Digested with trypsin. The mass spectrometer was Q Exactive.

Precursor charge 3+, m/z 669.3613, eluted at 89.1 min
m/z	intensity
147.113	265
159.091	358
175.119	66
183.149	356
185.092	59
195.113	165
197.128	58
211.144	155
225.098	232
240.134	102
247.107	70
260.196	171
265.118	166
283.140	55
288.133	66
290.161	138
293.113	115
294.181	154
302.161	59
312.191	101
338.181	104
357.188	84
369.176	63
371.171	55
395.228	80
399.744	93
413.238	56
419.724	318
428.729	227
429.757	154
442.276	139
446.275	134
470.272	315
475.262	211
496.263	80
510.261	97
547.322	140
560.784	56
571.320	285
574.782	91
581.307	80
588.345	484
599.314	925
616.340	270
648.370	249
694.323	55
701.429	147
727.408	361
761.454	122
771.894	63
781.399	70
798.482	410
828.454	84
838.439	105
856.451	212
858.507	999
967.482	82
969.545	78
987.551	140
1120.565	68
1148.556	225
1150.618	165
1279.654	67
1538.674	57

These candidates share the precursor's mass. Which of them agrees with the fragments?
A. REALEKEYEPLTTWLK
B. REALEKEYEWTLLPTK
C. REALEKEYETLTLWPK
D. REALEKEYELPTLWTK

REALEKEYEPLTTWLK, choice A.

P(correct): 0.99
Matched peaks:
y1 147.113
y2 260.196
y3 446.275
y4 547.322
y5 648.370
y6 761.454
y7 858.507
y7²⁺ 429.757
y8 987.551
y9 1150.618
y10 1279.654
b3 357.188
b4 470.272
b5 599.314
b6 727.408
b7 856.451
b7²⁺ 428.729
b8²⁺ 510.261
b9 1148.556
b9²⁺ 574.782
y8-H2O 969.545
b5-H2O 581.307
b7-H2O 838.439
b7-H2O²⁺ 419.724
b13-H2O²⁺ 771.894
a4 442.276
a5 571.320
a7 828.454
a9 1120.565
internal-PL-CO 183.149
internal-PL 211.144
internal-EY-CO 265.118
internal-TW 288.133
internal-EY 293.113
internal-PLT-H2O 294.181
internal-PLT 312.191
internal-PLTT 413.238
imm W 159.091